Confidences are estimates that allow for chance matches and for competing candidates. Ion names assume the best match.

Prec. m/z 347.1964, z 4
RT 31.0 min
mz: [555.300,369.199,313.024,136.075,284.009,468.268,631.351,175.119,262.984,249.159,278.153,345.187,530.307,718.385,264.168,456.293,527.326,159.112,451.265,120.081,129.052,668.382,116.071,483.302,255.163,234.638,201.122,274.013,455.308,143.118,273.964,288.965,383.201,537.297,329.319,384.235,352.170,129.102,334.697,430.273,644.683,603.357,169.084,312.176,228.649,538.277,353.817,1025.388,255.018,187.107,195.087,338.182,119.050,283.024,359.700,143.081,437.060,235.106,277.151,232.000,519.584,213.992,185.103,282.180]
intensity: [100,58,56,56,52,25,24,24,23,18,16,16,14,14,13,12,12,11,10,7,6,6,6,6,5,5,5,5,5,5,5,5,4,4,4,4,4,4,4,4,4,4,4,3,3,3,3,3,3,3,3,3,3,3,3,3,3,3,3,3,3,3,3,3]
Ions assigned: 175.12 = y1, 312.18 = y2, 369.20 = y3, 185.10 = y3^2+, 468.27 = y4, 234.64 = y4^2+, 555.30 = y5, 278.15 = y5^2+, 668.38 = y6, 334.70 = y6^2+, 345.19 = b3, 718.39 = b6, 359.70 = b6^2+, 352.17 = y3-17, 538.28 = y5-17, 159.11 = internal-SV-28, 187.11 = internal-SV, 195.09 = internal-GH, 201.12 = internal-IS, 530.31 = internal-RPLY, 136.08 = Y immonium
Best hit: STRPLYISVGHR
Estimated confidence: almost certain, 99%
Monoisotopic mass: 1384.7575 Da; Mass error: -0.7 ppm; Explained intensity: 52%; From protein: Endonuclease V (ENDOV, Q8N8Q3); Location: 203-214; Observed mass: 1384.756 Da

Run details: The sample was prepared from Homo sapiens. Peptides were generated by digestion with trypsin. How were the ions fragmented? By HCD.